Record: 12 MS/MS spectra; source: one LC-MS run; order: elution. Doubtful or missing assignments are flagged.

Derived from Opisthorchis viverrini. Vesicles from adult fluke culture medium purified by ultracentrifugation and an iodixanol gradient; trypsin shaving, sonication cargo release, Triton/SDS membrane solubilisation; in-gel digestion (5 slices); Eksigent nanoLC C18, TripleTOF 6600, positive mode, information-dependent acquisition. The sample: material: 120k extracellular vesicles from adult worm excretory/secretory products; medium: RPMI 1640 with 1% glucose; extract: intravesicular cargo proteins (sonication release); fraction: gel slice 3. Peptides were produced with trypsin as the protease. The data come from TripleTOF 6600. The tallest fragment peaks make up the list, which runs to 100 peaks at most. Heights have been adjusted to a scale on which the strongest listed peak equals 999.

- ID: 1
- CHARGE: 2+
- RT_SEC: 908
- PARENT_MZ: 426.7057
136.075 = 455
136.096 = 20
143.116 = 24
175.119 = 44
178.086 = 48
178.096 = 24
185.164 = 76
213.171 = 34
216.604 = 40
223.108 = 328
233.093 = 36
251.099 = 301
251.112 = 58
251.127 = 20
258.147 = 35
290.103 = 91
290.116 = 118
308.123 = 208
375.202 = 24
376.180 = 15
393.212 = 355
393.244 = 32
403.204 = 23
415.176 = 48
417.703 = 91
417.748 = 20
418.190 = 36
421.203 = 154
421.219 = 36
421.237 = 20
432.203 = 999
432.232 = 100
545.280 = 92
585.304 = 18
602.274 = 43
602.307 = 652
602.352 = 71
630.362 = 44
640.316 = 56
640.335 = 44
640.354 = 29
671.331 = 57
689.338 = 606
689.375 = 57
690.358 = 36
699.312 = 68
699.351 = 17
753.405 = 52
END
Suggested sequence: YSGIPC(cam)R [99%]
Chemical formula: C36H57N11O11S
Peak labels:
y(3)+	432.203
y(5)+	602.307
y(6)+	689.338
Imm-Y	136.075
a(4)+	393.212
a(2)+	223.108
b(2)+	251.099
b(3)+	308.123
b(4)+	421.203
b(3)-H2O+	290.116
y(4)+	545.280
p-H2O++	417.703
y(6)-H2O+	671.331
y(3)-NH3+	415.176
y(1)+	175.119
b(2)-H2O+	233.093
p-NH3++	418.190
internal-SGI	258.147
b(4)-H2O+	403.204

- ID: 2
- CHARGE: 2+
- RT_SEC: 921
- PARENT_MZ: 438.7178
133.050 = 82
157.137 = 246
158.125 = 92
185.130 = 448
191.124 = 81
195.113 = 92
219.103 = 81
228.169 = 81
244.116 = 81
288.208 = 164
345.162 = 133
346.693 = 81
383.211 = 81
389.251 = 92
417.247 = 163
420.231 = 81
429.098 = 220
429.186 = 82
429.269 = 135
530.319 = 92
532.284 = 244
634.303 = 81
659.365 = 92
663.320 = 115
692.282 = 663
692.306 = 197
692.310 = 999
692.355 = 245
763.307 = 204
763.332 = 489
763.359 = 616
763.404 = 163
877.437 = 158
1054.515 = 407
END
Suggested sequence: LAC(cam)DELR [99%]
Chemical formula: C35H61N11O13S
Peak labels:
y(6)+	763.332
b(2)+	185.130
a(2)+	157.137
y(4)+	532.284
y(5)+	692.306
y(2)+	288.208
y(3)+	417.247
b(3)+	345.162

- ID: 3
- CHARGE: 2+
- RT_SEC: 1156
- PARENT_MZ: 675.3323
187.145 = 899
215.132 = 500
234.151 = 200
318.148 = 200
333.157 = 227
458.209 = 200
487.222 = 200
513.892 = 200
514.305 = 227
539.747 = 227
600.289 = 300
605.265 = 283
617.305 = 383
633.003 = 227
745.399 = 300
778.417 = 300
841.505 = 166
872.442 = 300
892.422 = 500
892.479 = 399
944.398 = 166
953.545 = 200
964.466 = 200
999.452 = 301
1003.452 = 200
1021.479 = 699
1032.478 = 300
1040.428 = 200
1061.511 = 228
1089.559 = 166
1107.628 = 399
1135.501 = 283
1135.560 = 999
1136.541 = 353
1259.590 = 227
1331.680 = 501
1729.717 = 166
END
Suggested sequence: TLNEFQNVQEK [85%] / something unlisted [15%]
Chemical formula: C58H92N16O21
Peak labels:
y(9)+	1135.560
a(2)+	187.145
y(8)+	1021.479
b(2)+	215.132
y(7)+	892.479
y(5)+	617.305
y(5)-NH3+	600.289
y(6)+	745.399
b(5)+	605.265
b(4)+	458.209
y(8)-H2O+	1003.452

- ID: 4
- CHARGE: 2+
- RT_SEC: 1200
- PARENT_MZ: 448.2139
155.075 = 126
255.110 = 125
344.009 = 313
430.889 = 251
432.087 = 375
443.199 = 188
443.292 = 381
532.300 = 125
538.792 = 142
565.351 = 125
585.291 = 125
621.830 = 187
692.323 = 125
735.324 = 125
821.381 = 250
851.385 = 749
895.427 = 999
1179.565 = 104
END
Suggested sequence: no peptide assigned

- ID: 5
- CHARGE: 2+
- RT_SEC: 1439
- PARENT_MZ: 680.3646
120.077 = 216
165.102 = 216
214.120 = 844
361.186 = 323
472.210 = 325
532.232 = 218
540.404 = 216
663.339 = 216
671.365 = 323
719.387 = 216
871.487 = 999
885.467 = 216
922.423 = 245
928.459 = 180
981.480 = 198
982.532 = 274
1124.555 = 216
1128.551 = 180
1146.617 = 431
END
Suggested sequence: VNFQPEVNTLAK [90%]
Chemical formula: C61H98N16O19
Peak labels:
y(8)+	871.487
b(2)+	214.120
y(10)+	1146.617
b(4)-NH3+	472.210
b(3)+	361.186
p-H2O++	671.365
y(9)-NH3+	982.532
b(10)-H2O+	1124.555
b(8)+	928.459

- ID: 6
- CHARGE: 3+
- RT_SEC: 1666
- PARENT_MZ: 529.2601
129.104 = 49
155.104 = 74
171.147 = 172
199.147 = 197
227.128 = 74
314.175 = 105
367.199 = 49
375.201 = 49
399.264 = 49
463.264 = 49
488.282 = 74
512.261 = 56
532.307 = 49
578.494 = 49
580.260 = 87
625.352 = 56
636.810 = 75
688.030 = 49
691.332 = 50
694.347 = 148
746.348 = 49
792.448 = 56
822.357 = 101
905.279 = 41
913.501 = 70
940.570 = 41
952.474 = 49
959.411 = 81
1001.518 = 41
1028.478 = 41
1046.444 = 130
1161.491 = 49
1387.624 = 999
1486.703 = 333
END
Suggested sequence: VVDLISHMYSVDHA [99%]
Chemical formula: C70H108N18O22S
Protein: Glyceraldehyde-3-phosphate dehydrogenase, type I (X801_03937, A0A1S8X0J2)
Peak labels:
y(12)+	1387.624
y(13)+	1486.703
b(2)+	199.147
a(2)+	171.147
y(12)++	694.347
y(9)+	1046.444
b(3)+	314.175
y(7)+	822.357
y(10)++	580.260
y(8)+	959.411
y(11)++	636.810
y(6)+	691.332

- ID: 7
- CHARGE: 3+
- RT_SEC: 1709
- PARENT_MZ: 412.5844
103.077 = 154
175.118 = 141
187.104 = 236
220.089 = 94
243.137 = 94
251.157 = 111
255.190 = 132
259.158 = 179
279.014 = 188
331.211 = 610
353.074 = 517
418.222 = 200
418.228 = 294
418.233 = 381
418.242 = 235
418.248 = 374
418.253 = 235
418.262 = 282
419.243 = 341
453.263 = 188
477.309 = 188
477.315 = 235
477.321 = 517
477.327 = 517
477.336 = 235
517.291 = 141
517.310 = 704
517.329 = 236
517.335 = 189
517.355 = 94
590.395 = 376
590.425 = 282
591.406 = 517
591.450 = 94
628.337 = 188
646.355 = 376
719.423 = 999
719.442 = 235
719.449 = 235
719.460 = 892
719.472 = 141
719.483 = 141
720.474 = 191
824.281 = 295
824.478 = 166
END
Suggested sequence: HLLLLEVSGVR [90%]
Chemical formula: C56H98N16O15
Protein: PDZ/DHR/GLGF domain protein (X801_00420, A0A1S8XAD0)
Peak labels:
y(5)+	517.310
y(3)+	331.211
b(4)+	477.321
y(6)+	646.355
b(5)+	590.395
y(4)+	418.242
b(6)+	719.442
b(8)++	453.263
y(6)-H2O+	628.337
y(5)++	259.158
y(1)+	175.118
b(2)+	251.157

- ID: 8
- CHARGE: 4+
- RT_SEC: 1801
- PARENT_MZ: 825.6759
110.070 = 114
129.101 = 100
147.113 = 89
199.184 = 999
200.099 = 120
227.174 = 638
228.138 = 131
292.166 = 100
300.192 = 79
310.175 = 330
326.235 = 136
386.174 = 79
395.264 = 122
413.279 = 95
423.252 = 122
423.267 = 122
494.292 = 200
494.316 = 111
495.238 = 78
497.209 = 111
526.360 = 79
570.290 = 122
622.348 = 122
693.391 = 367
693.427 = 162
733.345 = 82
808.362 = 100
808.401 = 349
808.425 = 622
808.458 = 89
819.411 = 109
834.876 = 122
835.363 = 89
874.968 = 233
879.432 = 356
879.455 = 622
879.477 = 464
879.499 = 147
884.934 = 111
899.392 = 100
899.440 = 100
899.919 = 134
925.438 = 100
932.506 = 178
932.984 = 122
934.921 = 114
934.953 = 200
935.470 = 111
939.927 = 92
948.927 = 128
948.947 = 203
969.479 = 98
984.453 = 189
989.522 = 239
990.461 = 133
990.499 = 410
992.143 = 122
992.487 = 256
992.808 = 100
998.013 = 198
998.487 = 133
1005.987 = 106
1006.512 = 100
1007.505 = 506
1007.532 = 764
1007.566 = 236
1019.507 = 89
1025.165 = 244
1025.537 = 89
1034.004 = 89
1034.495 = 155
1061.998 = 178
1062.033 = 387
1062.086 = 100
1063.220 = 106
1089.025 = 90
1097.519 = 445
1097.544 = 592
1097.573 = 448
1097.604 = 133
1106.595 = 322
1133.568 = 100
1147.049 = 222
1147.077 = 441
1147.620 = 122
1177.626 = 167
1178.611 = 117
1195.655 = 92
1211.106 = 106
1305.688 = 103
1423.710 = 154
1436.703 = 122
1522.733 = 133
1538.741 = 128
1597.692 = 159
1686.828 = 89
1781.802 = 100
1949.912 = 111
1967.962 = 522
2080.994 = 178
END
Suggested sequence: ILVSLVQGNRDESTHVDMQAVQADAQALYK [99%]
Chemical formula: C141H231N41O48S
Peak labels:
a(2)+	199.184
b(2)+	227.174
y(7)+	808.425
y(8)+	879.455
b(20)++	1097.544
y(9)+	1007.505
b(21)++	1147.077
y(9)-NH3+	990.499
b(19)++	1062.033
y(6)+	693.391
y(2)+	310.175
y(10)+	1106.595
y(27)+++ isotope	992.487
y(28)+++	1025.165
y(9)-H2O+	989.522
b(16)++	874.968
y(4)+	494.292
b(18)++	998.013
b(17)++	932.506
y(11)+	1177.626
b(3)+	326.235
internal-VQ	228.138
y(5)+	622.348
y(27)+++	992.143
y(13)+	1436.703
b(4)-H2O+	395.264
y(3)+	423.267
internal-QA	200.099
b(11)-NH3+	1178.611
Imm-H	110.070
b(22)++	1211.106
y(12)+	1305.688
y(1)-H2O+	129.101
y(25)+++	925.438
y(2)-H2O+	292.166
y(27)+++ 2nd isotope	992.808
b(4)+	413.279
b(11)+	1195.655
b(20)-NH3++	1089.025
y(1)+	147.113
b(5)+	526.360
internal-LVS	300.192
internal-NRD	386.174
y(9)-H2O++	495.238

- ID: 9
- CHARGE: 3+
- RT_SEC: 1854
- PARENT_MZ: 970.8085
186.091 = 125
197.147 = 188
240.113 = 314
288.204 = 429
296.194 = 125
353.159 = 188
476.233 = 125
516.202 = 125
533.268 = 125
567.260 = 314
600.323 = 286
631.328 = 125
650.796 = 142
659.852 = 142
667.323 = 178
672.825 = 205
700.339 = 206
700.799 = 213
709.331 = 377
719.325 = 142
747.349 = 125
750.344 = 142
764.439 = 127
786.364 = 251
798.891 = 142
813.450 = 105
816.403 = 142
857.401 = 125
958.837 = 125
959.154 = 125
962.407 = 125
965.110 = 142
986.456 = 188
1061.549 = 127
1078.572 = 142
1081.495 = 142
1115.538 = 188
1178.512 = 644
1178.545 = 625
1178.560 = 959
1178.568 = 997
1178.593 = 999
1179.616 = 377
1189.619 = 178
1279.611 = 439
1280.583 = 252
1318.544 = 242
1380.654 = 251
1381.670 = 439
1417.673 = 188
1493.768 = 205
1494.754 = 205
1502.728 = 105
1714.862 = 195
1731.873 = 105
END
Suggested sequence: EQVDKGEAFEGQVLTTPTESDVFDLR [90%]
Chemical formula: C126H196N32O47
Protein: UBA domain-containing protein (T265_13348, A0A074ZQ66)
Peak labels:
y(10)+	1178.568
y(11)+	1279.611
y(2)+	288.204
b(13)++	709.331
b(10)++	567.260
b(7)+	786.364
y(12)+	1380.654
b(13)-H2O++	700.339
y(13)+	1493.768
y(13)+ isotope	1494.754
b(16)-H2O+	1714.862
b(9)-H2O+	986.456
b(13)+	1417.673
b(12)-H2O++	650.796
b(15)++	816.403
p-NH3+++	965.110
y(9)+	1081.495
internal-GQ	186.091
y(4)-NH3+	533.268
b(8)+	857.401

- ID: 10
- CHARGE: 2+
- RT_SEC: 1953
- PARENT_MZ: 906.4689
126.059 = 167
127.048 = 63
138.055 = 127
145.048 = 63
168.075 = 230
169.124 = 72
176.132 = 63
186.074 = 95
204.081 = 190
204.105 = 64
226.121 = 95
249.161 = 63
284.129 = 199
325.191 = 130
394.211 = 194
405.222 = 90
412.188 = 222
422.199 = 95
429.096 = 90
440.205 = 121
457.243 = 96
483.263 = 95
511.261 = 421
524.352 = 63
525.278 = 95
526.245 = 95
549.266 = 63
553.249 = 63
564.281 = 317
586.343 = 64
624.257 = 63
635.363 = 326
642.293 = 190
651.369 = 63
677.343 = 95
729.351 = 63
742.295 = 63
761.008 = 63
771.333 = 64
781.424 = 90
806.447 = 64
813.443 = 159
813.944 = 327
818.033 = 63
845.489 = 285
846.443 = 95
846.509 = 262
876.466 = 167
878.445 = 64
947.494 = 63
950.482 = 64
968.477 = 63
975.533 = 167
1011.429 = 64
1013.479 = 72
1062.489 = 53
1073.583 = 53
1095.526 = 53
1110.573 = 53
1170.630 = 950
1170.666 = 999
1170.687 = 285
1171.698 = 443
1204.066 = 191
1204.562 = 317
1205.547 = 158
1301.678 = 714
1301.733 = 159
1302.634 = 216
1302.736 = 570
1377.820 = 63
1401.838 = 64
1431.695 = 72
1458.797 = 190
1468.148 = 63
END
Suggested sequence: DAPAGVMPVEPLPYLSR [99%]
Chemical formula: C82H130N20O24S
Peak labels:
y(10)+	1170.666
y(11)+	1301.678
b(6)+	511.261
y(5)+	635.363
y(7)+	845.489
b(5)+	412.188
b(3)+	284.129
b(7)+	642.293
y(15)++	813.443
internal-PAGV	325.191
internal-PAG	226.121
a(6)+	483.263
y(11)++	651.369
y(9)+	1073.583

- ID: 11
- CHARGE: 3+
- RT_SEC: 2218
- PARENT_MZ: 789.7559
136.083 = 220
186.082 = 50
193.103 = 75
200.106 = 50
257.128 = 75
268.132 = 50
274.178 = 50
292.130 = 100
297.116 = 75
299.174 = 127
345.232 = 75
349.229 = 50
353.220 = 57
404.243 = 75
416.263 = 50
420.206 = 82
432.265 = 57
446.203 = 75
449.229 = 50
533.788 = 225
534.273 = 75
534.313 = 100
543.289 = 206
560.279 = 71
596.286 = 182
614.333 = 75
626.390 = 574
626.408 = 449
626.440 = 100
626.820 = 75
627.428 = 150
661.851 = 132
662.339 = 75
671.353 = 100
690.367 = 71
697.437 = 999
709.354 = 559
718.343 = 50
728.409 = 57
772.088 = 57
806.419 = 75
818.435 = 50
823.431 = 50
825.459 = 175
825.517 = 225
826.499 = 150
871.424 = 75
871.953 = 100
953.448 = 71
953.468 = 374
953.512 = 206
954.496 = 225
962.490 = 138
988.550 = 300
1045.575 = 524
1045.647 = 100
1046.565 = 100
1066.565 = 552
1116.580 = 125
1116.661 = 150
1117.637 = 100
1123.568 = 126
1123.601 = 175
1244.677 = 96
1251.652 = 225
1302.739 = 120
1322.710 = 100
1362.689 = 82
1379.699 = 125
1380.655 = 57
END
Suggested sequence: IPSTYFPFIGQAGYQAPLAAVR [98%]
Chemical formula: C113H167N27O29
Peak labels:
y(7)+	697.437
y(6)+	626.390
b(6)+	709.354
b(9)+	1066.565
y(10)+	1045.575
b(8)+	953.468
y(9)+	988.550
y(8)+	825.517
b(11)+	1251.652
internal-PFIGQ	543.289
internal-IGQ	299.174
b(10)+	1123.568
y(11)+	1116.580
b(13)+	1379.699
b(12)+	1322.710
internal-YQ	292.130
y(10)+ isotope	1046.565
y(12)+	1244.677
b(13)-NH3+	1362.689
b(7)+	806.419
internal-GQA	257.128
y(3)+	345.232
y(12)-NH3++	614.333
internal-APLA	353.220
internal-QA	200.106
y(2)+	274.178
y(7)++	349.229
y(4)+	416.263

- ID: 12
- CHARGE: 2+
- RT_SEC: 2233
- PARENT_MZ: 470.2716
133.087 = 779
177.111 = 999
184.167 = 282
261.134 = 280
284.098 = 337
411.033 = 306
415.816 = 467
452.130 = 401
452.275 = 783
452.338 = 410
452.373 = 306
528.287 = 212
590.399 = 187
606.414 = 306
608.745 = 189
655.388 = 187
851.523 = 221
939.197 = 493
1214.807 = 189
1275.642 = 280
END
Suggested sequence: no reliable match